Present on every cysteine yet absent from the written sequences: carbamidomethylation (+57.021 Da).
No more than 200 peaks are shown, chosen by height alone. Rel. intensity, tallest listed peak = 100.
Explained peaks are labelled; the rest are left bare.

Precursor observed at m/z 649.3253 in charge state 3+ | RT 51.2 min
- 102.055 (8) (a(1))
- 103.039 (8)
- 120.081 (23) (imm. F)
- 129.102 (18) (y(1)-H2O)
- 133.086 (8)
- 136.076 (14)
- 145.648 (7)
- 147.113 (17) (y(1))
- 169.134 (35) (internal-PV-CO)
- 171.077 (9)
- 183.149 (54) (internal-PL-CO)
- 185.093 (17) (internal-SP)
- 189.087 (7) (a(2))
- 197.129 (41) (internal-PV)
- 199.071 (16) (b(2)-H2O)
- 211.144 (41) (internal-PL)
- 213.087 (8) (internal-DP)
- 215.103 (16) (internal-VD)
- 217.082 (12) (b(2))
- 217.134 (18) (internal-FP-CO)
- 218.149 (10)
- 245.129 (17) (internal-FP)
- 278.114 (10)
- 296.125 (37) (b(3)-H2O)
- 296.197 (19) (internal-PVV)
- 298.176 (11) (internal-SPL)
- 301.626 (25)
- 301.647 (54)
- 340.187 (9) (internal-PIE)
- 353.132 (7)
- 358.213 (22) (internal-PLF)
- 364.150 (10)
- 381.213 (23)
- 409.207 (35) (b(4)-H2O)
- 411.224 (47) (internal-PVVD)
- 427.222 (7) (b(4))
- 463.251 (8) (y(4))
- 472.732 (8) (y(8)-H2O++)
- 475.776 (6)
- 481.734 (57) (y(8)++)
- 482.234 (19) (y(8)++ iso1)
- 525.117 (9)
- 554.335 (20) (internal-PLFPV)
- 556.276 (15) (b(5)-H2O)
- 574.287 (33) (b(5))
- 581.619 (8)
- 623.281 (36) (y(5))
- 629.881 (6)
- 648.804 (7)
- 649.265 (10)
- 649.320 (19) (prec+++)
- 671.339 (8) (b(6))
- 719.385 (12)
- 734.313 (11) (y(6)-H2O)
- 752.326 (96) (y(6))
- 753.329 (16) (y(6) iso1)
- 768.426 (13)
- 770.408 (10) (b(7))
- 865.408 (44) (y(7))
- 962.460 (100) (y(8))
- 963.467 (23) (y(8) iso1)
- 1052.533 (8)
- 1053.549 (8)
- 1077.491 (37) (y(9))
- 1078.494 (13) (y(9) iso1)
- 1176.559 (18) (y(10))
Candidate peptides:
* ESPLFPVVDPIECNTTK 0.99
Elemental formula: C86H136N20O29S
Precursor mass error: +1.9 ppm
Explained intensity: 81%
Bonds covered: 12 of 16
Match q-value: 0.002
Precursor neutral mass: 1944.954 Da

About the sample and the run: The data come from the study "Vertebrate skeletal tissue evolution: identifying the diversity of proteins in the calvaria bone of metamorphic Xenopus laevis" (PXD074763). The specimen is from Xenopus laevis. Experimental condition: material: calvaria bone (frontoparietal); time: stage NF60 (metamorphic tadpole). Peptides were generated by digestion with trypsin. Precursors were fragmented using HCD; instrument: Q Exactive HF-X.